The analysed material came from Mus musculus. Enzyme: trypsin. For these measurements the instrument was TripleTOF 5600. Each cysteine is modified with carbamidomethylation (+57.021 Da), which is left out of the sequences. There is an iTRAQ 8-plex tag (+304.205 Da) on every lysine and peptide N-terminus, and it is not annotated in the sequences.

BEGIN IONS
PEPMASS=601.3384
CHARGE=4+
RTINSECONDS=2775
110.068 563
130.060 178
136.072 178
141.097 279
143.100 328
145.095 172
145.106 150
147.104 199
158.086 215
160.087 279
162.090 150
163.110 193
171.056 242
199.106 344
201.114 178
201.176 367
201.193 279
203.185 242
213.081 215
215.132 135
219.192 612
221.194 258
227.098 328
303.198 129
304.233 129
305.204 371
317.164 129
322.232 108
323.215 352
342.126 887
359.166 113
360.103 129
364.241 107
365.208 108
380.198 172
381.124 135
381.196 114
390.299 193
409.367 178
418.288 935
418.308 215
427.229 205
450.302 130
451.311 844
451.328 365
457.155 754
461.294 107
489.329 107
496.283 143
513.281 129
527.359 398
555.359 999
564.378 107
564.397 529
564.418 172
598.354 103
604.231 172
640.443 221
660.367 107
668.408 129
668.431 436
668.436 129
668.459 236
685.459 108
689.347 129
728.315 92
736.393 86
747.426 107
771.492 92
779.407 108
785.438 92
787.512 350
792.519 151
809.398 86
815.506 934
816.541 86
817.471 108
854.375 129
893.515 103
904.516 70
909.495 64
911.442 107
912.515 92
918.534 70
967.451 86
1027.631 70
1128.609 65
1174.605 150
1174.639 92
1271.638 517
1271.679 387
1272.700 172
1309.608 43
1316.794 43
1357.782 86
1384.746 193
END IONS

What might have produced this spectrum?
LHLFPDEDIPEDILK
Match confidence: near certain
Could also be: nothing close

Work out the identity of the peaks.
int(PDE) 342.126
int(DED) 360.103
a(1) 390.299
y(1) 451.311
int(PDED) 457.155
a(2) 527.359
b(2) 555.359
y(2) 564.397
a(3) 640.443
b(3) 668.436
a(4) 787.512
y(4) 792.519
b(4) 815.506
y(5)-NH3 904.516
b(8) 1271.638
b(9) 1384.746

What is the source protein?
Large ribosomal subunit protein uL13m (Mrpl13, Q9D1P0), residues 125 to 139.

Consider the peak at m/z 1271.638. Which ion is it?
m/z: 1271.638 | Ion: b(8) | Description: the first 8 residues (LHLFPDED), charge 1+